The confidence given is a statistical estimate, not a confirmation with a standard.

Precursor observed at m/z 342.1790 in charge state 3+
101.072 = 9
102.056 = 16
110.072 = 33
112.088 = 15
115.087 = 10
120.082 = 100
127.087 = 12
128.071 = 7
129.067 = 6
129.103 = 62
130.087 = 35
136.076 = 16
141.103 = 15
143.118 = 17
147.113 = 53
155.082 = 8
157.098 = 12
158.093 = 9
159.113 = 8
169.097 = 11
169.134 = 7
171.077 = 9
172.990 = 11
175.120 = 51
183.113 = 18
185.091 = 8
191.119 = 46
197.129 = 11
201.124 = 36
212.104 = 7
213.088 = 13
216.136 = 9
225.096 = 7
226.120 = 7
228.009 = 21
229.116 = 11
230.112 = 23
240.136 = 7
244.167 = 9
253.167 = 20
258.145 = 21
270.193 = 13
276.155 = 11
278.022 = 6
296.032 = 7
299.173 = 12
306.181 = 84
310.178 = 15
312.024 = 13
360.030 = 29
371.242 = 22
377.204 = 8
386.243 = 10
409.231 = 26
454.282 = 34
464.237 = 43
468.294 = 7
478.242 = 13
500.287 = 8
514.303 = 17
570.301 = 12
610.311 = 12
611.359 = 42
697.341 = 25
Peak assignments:
m/z 175.120: y1
m/z 201.124: a2
m/z 110.072: immonium H
m/z 409.231: y3
m/z 697.341: y6
m/z 102.056: immonium E
m/z 310.178: b3-H2O
m/z 112.088: immonium R-NH3
m/z 610.311: y5
m/z 229.116: b2
m/z 158.093: y1-NH3
Potential peptides:
  VEVSSNPHR 0.99
PTMs: none
Formula: C42H69N15O15
Observed mass: 1023.515 Da
Residues whose order the peaks leave open: V1-E2, S5-N6, P7-H8

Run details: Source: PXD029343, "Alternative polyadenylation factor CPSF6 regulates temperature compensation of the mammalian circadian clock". The sample is from Homo sapiens. The sample: strain: U-2 OS; material: cells. enzyme=trypsin. Which instrument and fragmentation? Q Exactive HF and HCD.